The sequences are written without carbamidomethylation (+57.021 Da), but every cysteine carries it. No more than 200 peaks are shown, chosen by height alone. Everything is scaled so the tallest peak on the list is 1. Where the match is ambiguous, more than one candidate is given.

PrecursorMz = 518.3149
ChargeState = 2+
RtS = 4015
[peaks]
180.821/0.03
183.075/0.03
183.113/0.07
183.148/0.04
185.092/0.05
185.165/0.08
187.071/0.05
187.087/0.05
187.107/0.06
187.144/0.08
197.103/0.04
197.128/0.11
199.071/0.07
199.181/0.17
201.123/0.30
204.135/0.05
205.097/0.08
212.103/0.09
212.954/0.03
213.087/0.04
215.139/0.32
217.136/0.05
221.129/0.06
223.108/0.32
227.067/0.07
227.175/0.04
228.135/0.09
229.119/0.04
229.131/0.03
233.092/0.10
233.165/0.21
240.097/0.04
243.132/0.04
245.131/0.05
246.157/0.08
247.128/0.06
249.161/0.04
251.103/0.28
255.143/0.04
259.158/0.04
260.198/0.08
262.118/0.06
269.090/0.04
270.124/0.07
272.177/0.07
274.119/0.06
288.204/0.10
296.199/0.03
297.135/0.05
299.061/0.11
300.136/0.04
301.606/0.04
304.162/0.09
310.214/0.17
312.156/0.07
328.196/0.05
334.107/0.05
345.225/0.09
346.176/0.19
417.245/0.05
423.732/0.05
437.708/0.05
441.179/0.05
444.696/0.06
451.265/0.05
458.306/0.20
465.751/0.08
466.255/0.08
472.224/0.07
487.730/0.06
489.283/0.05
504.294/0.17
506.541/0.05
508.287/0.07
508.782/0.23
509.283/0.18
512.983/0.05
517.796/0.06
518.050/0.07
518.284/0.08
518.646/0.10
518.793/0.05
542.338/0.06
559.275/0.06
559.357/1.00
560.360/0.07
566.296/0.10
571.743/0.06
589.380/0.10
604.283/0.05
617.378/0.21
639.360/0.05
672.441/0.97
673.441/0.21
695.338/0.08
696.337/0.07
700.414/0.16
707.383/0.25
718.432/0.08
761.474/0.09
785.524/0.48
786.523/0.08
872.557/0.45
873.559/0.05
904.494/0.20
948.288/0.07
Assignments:
223.108: a_2
229.131: y_2-NH3
233.092: b_2-H2O
246.157: y_2
251.103: b_2
328.196: y_3-NH3
345.225: y_3
346.176: b_3-H2O
458.306: y_4
559.357: y_5
560.360: y_5 M+1
672.441: y_6
673.441: y_6 M+1
785.524: y_7
786.523: y_7 M+1
872.557: y_8
873.559: y_8 M+1
Interpretation: YSILTLVAR, 99%
Modified residues: none | Molecular formula: C48H82N12O13 | Calculated monoisotopic mass: 1034.6124 Da | Share of listed intensity explained: 39% | Backbone bonds with an ion: 7 of 8 | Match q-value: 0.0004 | Observed mass: 1034.615 Da | Termini: one end was not made by the enzyme

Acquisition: Sample details: organism: Escherichia coli prey with Bdellovibrio bacteriovorus predator; strain: B. bacteriovorus HD100 Δbd0875 on E. coli S17-1; material: empty bdelloplasts enriched by Percoll gradient; genotype: predator deletion of bd0875 (MIDAS adhesin). Peptides were produced with trypsin as the protease. Spectra from Q Exactive, fragmentation method HCD.